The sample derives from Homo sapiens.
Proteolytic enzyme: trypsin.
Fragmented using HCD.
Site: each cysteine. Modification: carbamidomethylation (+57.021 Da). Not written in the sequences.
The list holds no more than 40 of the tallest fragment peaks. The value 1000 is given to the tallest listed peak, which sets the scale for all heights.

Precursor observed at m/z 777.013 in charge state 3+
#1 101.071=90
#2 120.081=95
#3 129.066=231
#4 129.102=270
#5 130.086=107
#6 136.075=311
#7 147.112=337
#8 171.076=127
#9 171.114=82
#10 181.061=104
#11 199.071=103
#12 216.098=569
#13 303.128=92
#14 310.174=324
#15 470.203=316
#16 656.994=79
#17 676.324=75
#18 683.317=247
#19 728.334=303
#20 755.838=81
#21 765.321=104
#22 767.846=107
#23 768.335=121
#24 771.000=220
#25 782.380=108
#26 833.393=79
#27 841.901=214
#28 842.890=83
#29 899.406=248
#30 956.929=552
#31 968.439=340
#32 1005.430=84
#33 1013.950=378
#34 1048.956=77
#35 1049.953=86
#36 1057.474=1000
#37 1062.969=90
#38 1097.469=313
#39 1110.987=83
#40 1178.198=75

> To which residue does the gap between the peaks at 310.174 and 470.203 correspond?
Peak-to-peak difference 160.029; matches cysteine (C) with carbamidomethylation, residue mass 160.031.

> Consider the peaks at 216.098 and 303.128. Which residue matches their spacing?
The interval measures 87.030 and matches serine (S), residue mass 87.032.

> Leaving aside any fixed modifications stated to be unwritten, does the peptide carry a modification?
No.

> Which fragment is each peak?
- y1, 147.112
- y2, 310.174
- y3, 470.203
- y5, 683.317
- y6, 782.380
- y8, 968.439
- y9, 1097.469
- y12++, 728.334
- y14++, 841.901
- y15++, 899.406
- y16++, 956.929
- y17++, 1013.950
- y18++, 1057.474
- b2, 216.098
- b3, 303.128
- y1-H2O, 129.102
- y1-NH3, 130.086
- y14-NH3++, 833.393
- y17-NH3++, 1005.430
- y18-NH3++, 1048.956
- b2-NH3, 199.071
- b14-H2O++, 765.321
- precursor-H2O+++, 771.000
- immonium Y, 136.075

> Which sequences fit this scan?
* TNSNDDNIRAMEGEVNVCYK 99%

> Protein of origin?
THO complex subunit 5 (THOC5, Q13769), residues 591 to 610.